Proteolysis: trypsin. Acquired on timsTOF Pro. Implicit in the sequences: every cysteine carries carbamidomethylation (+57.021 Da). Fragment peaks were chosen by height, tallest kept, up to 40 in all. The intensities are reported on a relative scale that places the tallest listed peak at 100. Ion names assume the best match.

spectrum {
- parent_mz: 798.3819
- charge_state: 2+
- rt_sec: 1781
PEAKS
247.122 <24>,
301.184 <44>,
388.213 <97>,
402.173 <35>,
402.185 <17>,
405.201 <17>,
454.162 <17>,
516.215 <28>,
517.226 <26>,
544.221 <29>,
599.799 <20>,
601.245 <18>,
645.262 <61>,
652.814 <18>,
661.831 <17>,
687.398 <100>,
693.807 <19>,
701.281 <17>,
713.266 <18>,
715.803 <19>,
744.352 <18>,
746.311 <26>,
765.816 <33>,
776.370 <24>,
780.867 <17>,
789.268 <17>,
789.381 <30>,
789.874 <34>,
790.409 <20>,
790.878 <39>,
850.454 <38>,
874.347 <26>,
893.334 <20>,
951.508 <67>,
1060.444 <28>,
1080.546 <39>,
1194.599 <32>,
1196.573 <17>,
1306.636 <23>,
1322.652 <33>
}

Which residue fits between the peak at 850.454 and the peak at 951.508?
The interval measures 101.054 and matches threonine (T), residue mass 101.048.

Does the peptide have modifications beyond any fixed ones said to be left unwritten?
Nope.

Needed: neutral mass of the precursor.
A neutral mass of 1594.749 Da follows from (m/z − 1.00728) × 2.

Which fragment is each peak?
301.184 -> y3 | 388.213 -> y4 | 402.185 -> b3 | 516.215 -> b4 | 645.262 -> b5 | 652.814 -> y12-18(2+) | 661.831 -> y12(2+) | 687.398 -> y7 | 746.311 -> b6 | 789.381 -> p-18(2+) | 789.874 -> p-17(2+) | 850.454 -> y8 | 951.508 -> y9 | 1080.546 -> y10 | 1194.599 -> y11 | 1322.652 -> y12

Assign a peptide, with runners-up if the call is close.
CLQNETYSVLSPGK, probability 0.99

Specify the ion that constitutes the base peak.
The peak at m/z 687.398 belongs to y7, i.e. the last 7 residues (SVLSPGK), charge 1+.

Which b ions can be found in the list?
b3, b4, b5 and b6.

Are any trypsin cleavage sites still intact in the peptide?
No site was missed.